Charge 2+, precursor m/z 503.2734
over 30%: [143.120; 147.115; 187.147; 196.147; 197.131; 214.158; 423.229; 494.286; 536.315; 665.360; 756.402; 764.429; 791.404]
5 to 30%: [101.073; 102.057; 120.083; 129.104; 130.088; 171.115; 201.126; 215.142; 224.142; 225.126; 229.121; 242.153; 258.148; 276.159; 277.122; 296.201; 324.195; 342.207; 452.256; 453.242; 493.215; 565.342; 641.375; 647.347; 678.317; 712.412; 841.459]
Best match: TLLDEWTK (prob. 90%)
Cleavages seen: 3 of 7; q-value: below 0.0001; Source protein: DUF1697 domain-containing protein (CKN69_09855, A0A2R8A0S4); Precursor neutral mass: 1004.532 Da
Fragment annotation:
mz,ion
147.115,y1
678.317,y5
791.404,y6
215.142,b2
130.088,y1-NH3
197.131,b2-H2O
187.147,a2

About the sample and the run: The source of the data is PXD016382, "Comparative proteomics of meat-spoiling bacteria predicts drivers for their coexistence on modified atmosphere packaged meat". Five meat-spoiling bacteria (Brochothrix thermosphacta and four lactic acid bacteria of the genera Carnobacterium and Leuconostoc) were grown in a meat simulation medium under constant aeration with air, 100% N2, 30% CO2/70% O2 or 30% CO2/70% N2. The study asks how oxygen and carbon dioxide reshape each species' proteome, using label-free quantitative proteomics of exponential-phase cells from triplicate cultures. Peptides were generated by digestion with trypsin. Fragmentation: HCD; instrument: Q Exactive HF-X.